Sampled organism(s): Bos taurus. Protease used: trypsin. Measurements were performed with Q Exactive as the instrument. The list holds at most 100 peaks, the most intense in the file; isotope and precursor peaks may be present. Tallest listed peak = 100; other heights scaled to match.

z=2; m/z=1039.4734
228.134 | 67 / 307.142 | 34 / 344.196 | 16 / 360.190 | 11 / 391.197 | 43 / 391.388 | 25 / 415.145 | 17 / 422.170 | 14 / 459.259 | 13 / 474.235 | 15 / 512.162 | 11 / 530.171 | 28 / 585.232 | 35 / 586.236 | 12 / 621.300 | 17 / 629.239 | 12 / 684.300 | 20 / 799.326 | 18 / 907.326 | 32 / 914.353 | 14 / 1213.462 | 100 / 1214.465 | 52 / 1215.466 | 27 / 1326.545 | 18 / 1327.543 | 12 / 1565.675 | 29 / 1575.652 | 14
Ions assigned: 1213.462 y10, 228.134 b2, 1214.465 y10 isotope, 391.197 b3, 585.232 y4, 307.142 y2, 530.171 PSDDD internal, 1215.466 y10 2nd isotope, 684.300 y5, 799.326 y6, 1326.545 y11, 415.145 PSDD internal, 422.170 y3, 914.353 y7, 459.259 TFLP internal, 1327.543 y11 isotope, 586.236 y4 isotope, 629.239 PSDDDV internal
Putative peptide: INYLTFLPSDDDVYDC(+57.02)K - 0.99
Elemental formula: C93H136N20O32S | Mass error: -1.3 ppm | Matched intensity: 76% | Cleavages seen: 10 of 16 | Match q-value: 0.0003 | Precursor neutral mass: 2076.932 Da | Order not shown by the fragments: I1-N2, L4-F6, P8-D10, C16-K17